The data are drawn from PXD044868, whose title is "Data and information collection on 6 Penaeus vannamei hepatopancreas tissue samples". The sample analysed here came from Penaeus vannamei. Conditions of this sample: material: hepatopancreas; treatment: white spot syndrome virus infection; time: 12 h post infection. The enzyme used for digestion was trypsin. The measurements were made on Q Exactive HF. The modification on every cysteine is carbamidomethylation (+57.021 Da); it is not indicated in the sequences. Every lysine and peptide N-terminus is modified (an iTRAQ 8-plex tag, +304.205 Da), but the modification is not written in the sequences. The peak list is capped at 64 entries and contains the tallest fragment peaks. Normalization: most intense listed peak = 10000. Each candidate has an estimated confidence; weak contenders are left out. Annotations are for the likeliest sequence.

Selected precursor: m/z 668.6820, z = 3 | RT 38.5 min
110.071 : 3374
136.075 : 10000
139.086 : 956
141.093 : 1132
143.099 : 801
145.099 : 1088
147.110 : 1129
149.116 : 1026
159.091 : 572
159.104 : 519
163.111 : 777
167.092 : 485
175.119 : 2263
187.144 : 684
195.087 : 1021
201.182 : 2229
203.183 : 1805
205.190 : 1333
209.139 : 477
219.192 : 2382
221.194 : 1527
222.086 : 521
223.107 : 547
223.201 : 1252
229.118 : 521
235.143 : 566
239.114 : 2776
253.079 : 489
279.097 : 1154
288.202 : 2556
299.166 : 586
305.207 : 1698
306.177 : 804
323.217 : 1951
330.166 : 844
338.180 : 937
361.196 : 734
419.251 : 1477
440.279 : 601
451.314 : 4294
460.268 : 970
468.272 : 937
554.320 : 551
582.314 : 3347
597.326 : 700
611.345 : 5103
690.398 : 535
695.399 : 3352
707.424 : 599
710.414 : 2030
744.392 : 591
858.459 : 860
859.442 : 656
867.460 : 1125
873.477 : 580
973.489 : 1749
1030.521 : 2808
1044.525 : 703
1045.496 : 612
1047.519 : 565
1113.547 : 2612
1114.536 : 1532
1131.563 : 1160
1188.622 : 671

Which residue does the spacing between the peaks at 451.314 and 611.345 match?
It works out to 160.031, which fits cysteine (C) with carbamidomethylation (residue mass 160.031).

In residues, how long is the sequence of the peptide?
Length: 11 residues.

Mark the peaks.
451.314	y1
611.345	y2
306.177	y2^2+
710.414	y3
873.477	y4
419.251	b1
582.314	b2
695.399	b3
858.459	b4
973.489	b5
1044.525	b6
1131.563	b7
1113.547	b7-H2O
1114.536	b7-NH3
554.320	a2
279.097	internal YD
136.075	imm. Y

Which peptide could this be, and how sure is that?
NYIYDASYVCK (prob. 0.99)

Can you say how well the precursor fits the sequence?
Computed m/z 668.6834, giving -2.1 ppm error.

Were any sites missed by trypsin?
Missed cleavages: none.

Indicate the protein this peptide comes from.
Uncharacterized protein (C7M84_024342, A0A3R7QXX3), residues 123 to 133.